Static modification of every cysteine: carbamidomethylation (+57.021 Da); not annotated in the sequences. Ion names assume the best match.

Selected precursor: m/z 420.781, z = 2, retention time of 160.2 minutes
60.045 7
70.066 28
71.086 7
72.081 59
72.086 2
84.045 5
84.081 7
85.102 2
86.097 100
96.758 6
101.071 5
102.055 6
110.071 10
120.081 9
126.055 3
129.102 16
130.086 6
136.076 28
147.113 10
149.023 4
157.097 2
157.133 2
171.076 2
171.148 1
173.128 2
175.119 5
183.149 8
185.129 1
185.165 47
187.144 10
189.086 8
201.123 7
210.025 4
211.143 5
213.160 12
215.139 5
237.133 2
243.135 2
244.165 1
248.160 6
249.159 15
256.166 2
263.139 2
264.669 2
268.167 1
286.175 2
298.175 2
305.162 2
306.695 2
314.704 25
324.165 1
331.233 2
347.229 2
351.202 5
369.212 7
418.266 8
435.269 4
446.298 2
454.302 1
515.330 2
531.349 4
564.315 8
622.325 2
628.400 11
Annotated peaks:
147.113 → y1+
331.233 → y3+
418.266 → y4+
531.349 → y5+
628.400 → y6+
314.704 → y6++
213.160 → b2+
129.102 → y1-H2O+
130.086 → y1-NH3+
201.123 → y4-NH3++
185.165 → a2+
157.133 → internal AL-CO
183.149 → internal LP-CO
185.129 → internal AL
211.143 → internal LP
298.175 → internal PLS
369.212 → internal PLSA
60.045 → S immonium
70.066 → P immonium
72.081 → V immonium
84.081 → K-NH3 immonium
86.097 → L/I immonium
Top candidate: VLPLSALK - 98%
Modifications: none
Matched intensity: 66%
Protein: Otoancorin (TRIADDRAFT_63601, B3RMR4)
Protein positions: 66-73
Order not fixed by the main ion series: V1-L2, A6-L7

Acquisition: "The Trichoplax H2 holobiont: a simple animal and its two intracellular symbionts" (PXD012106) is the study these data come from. Organism of origin: Trichoplax sp. H2. Experimental condition: material: whole animals. The proteins underwent trypsin digestion. Instrument used: Q Exactive. Fragmentation used: HCD.